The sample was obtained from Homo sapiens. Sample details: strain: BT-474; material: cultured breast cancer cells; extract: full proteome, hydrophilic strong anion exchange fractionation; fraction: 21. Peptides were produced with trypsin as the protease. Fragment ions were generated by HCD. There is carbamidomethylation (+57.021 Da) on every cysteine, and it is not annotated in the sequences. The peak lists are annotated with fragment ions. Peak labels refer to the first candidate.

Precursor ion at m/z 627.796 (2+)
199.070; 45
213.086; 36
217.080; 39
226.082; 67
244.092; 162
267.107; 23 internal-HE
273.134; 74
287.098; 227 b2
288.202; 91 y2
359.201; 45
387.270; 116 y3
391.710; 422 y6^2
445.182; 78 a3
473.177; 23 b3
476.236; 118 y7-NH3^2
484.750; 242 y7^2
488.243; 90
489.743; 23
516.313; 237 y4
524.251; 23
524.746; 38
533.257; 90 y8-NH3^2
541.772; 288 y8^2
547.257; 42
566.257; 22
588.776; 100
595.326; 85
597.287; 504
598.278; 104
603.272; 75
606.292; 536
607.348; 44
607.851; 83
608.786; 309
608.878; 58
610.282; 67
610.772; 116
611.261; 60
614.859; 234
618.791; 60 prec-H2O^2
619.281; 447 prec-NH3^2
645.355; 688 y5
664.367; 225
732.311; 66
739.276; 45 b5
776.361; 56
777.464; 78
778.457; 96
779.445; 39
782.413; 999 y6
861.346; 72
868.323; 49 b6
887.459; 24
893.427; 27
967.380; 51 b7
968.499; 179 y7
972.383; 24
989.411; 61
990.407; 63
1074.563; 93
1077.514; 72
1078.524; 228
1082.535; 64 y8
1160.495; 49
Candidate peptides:
  (+43.01)-ENWHEEVLR 0.99
Modifications: carbamylation on the N-terminus
Chemical formula: C54H79N17O18
Share of listed intensity explained: 51%
Bond coverage: 7 of 8
From protein: Transformation/transcription domain-associated protein (TRRAP, Q9Y4A5)
Order taken from the database: L8-R9